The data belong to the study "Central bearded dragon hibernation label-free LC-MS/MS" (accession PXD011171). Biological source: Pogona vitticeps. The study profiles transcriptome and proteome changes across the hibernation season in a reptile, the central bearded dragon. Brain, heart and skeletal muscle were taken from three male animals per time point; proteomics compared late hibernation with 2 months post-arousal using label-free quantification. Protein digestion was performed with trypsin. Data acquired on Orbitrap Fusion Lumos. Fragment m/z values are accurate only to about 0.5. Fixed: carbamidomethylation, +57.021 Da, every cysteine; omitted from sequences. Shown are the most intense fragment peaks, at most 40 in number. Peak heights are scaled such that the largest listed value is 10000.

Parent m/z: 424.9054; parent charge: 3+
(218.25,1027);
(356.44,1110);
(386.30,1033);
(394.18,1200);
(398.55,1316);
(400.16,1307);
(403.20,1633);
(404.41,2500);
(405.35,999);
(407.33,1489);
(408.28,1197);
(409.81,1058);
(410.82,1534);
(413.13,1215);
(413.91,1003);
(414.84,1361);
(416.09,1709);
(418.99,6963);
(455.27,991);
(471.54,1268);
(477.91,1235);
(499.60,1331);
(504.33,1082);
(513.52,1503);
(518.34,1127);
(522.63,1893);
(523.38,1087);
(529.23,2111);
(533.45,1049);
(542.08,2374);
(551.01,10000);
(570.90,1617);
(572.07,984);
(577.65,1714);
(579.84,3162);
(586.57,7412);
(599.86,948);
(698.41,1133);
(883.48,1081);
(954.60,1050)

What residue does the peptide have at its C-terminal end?
K = lysine.

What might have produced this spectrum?
TAGRLQQDGKAK (99%)

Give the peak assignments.
  551.01 y10++
  586.57 y11++
  418.99 parent-H2O+++
  522.63 y9++
  403.20 y4
  518.34 y5
  386.30 b4
  218.25 y2
  455.27 b9-H2O++

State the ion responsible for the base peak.
Identity of m/z 551.01: y10++ - the last 10 residues (GRLQQDGKAK), charge 2+.

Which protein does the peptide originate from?
DNA mismatch repair protein (MSH6, A0A6J0TQ56), residues 201 to 212.

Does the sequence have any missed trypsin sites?
2, C-terminal to R4 and K10.